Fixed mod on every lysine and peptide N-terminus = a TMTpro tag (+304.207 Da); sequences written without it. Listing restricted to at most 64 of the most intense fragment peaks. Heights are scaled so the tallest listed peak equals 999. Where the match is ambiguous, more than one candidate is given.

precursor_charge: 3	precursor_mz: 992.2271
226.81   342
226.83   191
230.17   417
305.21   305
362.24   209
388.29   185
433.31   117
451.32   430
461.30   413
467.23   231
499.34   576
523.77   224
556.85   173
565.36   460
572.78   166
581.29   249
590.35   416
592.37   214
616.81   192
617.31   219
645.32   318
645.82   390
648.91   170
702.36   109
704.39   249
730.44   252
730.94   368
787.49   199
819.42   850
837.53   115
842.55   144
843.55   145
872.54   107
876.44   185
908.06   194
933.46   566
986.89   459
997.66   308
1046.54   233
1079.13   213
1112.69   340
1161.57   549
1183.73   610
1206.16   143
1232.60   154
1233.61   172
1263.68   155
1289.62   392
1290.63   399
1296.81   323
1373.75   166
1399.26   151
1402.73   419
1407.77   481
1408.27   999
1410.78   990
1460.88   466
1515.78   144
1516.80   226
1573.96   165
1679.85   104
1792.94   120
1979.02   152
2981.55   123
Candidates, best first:
1. GVENDGGLDAGLIYLADKNK, probability 0.99
Modified residues: only the fixed ones
Molecular formula: C113[13C]21H219N27[15N]6O41
Matched intensity: 49%
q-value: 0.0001
Protein match: Uncharacterized protein (Bd2212, Q6ML11)
Location: 350-369
Organism: Bdellovibrio bacteriovorus
Order not shown by the fragments: none
Ion assignments: 819.42 -> b5+, 1183.73 -> y5+, 499.34 -> y3++, 933.46 -> b7+, 1161.57 -> b9+, 565.36 -> y2+, 451.32 -> y1+, 590.35 -> b3+, 461.30 -> b2+, 1290.63 -> b11+ iso1, 1289.62 -> b11+, 730.94 -> y7++ iso1, 1112.69 -> y4+, 1296.81 -> y6+, 997.66 -> y3+, 305.21 -> intact tag, 730.44 -> y7++, 704.39 -> b4+, 1046.54 -> b8+, 592.37 -> y5++, 362.24 -> b1+, 876.44 -> b6+, 556.85 -> y4++, 1233.61 -> b10+ iso1, 648.91 -> y6++, 1232.60 -> b10+, 433.31 -> a2+

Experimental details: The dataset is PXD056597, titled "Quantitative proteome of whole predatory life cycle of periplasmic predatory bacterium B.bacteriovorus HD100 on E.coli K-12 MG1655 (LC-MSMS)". Material from Bdellovibrio bacteriovorus HD100 was analysed. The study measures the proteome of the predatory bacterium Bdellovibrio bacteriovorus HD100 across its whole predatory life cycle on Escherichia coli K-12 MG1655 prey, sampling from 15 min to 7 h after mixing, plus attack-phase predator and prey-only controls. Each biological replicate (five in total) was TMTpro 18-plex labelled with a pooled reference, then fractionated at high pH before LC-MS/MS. Sample conditions: strain: HD100 and K-12 MG1655; material: cell pellet; genotype: wild type; medium: Ca/HEPES buffer. Digest: trypsin. Measured on Orbitrap Fusion Lumos.